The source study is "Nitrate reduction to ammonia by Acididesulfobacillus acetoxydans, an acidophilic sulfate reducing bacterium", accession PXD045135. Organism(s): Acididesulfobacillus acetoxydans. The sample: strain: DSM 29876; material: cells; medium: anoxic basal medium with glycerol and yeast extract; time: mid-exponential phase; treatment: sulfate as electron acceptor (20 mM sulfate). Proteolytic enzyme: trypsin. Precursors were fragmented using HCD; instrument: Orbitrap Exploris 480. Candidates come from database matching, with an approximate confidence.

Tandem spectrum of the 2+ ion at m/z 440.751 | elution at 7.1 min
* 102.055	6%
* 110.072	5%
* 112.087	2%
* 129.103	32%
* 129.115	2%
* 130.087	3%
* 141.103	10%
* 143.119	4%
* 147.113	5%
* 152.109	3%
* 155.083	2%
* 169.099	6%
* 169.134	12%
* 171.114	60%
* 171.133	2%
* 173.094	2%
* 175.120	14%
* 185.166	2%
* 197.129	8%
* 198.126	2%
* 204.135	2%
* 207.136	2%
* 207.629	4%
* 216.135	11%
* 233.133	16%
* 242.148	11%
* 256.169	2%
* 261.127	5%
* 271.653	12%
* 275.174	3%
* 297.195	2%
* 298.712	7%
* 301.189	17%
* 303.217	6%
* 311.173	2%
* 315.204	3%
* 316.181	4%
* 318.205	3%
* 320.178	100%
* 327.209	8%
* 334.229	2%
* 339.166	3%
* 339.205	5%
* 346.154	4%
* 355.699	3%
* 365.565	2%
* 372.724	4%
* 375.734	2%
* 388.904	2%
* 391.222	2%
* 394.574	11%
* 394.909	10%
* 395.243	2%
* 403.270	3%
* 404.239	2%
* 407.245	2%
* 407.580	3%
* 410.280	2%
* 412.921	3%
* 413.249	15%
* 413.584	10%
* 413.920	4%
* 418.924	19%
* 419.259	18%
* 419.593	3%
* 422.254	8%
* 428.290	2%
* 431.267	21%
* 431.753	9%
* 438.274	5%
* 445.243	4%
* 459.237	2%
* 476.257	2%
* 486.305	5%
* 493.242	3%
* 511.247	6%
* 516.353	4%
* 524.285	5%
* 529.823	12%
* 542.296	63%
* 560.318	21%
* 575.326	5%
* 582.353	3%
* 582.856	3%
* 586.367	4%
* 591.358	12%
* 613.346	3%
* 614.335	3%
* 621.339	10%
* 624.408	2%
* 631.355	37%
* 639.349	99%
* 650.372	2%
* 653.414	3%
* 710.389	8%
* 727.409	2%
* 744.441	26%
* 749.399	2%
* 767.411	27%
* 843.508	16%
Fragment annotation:
- 320.178: y(7)^2
- 639.349: y(7)
- 542.296: y(6)
- 171.114: b(2)
- 129.103: y(1)-H2O
- 767.411: y(9)
- 301.189: y(3)
- 271.653: y(6)^2
- 242.148: b(3)
- 141.103: internal AP-CO
- 621.339: y(7)-H2O
- 710.389: y(8)
- 169.099: internal AP
- 147.113: y(1)
- 524.285: y(6)-H2O
- 339.205: b(4)
- 445.243: y(5)
- 143.119: a(2)
- 339.166: internal PPGS
- 493.242: internal PPGSPG
- 130.087: y(1)-NH3
- 355.699: y(8)^2
- 155.083: internal PG
- 204.135: y(2)
- 311.173: y(7)-H2O^2
- 749.399: y(9)-H2O
Possible sequences: {"LGAPPGSPGK": "99%"}
Mods: none
Molecular formula: C39H65N11O12
Explained intensity: 51%
Bond coverage: 8 of 9
Protein match: Polysaccharide deacetylase (DEACI_2363, A0A8S0XBW1)
Neutral mass: 879.487 Da
Order not fixed by the main ion series: G6-S7